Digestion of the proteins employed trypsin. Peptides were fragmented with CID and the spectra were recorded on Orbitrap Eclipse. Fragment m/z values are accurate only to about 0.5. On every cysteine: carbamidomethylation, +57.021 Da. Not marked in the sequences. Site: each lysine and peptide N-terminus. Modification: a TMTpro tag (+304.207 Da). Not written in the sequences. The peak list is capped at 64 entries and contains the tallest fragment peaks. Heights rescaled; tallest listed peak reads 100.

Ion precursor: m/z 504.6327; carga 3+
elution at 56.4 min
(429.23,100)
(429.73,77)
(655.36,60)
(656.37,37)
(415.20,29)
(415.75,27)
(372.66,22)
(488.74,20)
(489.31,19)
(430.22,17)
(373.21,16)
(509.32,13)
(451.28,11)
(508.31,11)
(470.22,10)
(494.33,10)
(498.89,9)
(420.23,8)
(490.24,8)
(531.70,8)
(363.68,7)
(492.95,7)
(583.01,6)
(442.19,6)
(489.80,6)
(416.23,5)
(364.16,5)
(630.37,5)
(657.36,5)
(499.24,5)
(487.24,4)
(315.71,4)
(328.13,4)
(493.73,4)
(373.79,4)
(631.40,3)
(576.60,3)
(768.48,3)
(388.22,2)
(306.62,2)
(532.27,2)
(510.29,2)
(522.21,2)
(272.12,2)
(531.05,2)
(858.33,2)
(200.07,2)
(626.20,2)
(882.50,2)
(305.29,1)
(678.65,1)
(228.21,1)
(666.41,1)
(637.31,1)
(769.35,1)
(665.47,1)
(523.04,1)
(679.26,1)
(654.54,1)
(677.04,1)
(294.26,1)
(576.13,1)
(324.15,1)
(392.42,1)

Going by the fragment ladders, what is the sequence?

Given a precursor m/z of 504.6327 and a charge of 3+, the neutral mass equals 1510.876 Da.

In the y series, reading runs from the C-terminus and begins at water plus a proton (19.018):
y1 451.28: +432.26 = K(+304.21)
y2 508.31: +57.03 = G
y3 655.36: +147.05 = F
y4 768.48: +113.12 = L/I
From the last y ion to the intact peptide (MH+): 743.40 = an unassigned stretch

b series, N-terminal residue first, counted from a proton (1.007):
b1 442.19: +441.18 = H with the terminal +304.21
b3 630.37: +188.18 = possibly G + M, or S + T (order not shown)

Joining the ladders at b 630.37 and y 768.48: 114.04 = N

Partial sequence: H<188.18>NLFGK. Any L could be I.

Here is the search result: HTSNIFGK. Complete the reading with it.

188.18 Da is TS, whose residues add up to 188.080.
Peptide mass: 1510.875 Da (calculated).

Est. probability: 99%
Peak identities:
451.28  y1
508.31  y2
655.36  y3
328.13  y3(2+)
768.48  y4
442.19  b1
630.37  b3
315.71  b3(2+)
372.66  b4(2+)
429.23  b5(2+)
420.23  b5-18(2+)
498.89  prec-18(3+)
631.40  b3+i
769.35  y4+i